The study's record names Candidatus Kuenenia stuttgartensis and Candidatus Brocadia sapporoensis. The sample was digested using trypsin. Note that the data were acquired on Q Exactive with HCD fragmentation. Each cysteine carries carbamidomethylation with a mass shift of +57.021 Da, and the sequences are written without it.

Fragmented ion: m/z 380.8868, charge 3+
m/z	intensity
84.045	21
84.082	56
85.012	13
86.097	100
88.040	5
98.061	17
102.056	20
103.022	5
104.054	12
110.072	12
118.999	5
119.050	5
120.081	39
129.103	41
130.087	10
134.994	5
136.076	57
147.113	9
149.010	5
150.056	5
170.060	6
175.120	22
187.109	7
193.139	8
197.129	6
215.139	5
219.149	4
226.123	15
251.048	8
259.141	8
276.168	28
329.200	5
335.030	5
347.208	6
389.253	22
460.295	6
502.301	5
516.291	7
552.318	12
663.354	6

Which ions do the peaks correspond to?
175.120 [y1 +R] | 389.253 [y3 +IT] | 552.318 [y4 +Y] | 276.168 [b2 +KF] | 347.208 [b3 +A] | 460.295 [b4 +L] | 663.354 [y5-H2O] | 259.141 [b2-NH3] | 329.200 [b3-H2O] | 197.129 [internal IT-H2O] | 215.139 [internal IT] | 84.045 [imm(E-H2O)] | 84.082 [imm(K-NH3)] | 86.097 [imm(L/I)] | 102.056 [imm(E)] | 120.081 [imm(F)] | 136.076 [imm(Y)]

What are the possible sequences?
{"KFALEYITR": "99%"}

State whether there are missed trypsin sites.
Yes, 1: after K1.

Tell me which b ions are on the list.
b2, b3 and b4.

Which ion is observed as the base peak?
The annotation at m/z 86.097 is imm(L/I), which stands for the immonium ion of leucine or isoleucine.